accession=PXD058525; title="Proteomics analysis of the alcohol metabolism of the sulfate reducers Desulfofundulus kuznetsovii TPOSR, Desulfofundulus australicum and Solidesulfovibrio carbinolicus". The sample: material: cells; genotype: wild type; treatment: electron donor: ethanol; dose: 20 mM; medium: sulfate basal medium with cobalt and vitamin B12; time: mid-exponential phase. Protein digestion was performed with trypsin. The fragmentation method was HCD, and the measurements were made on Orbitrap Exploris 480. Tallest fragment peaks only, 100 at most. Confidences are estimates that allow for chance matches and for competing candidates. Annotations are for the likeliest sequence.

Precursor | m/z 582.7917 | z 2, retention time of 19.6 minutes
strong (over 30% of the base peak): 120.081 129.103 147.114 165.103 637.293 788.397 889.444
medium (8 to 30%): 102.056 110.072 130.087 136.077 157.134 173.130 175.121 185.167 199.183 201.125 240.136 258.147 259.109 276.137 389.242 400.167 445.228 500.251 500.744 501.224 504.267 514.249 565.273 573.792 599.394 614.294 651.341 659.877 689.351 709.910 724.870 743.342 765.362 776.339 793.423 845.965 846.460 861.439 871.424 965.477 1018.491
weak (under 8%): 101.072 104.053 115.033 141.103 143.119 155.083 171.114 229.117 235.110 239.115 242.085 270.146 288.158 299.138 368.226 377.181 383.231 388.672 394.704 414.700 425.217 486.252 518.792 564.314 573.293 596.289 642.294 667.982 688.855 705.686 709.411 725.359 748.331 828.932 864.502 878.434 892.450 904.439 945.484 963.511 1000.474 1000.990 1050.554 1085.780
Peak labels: 101.072 = imm Q, 102.056 = imm E, 110.072 = imm H, 120.081 = imm F, 129.103 = y1-H2O, 130.087 = y1-NH3, 147.114 = y1, 239.115 = int TH, 258.147 = y2-H2O, 259.109 = b2-NH3, 276.137 = b2, 377.181 = b3, 388.672 = b6²⁺, 389.242 = y3, 394.704 = y6²⁺, 400.167 = int HFD, 445.228 = y7²⁺, 486.252 = y4-H2O, 500.251 = y8-H2O²⁺, 500.744 = y8-NH3²⁺, 501.224 = b8-NH3²⁺, 504.267 = y4, 514.249 = b4, 573.792 = parent-H2O²⁺, 651.341 = y5, 776.339 = b6, 788.397 = y6, 871.424 = b7-H2O, 889.444 = y7, 1000.474 = y8-NH3
Candidate sequences: {"FQTHFDIEK": "99%"}
Monoisotopic mass: 1163.5611 Da | Mass error: +6.6 ppm | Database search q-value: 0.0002 | Stretches of unproven order: F1-Q2, I7-E8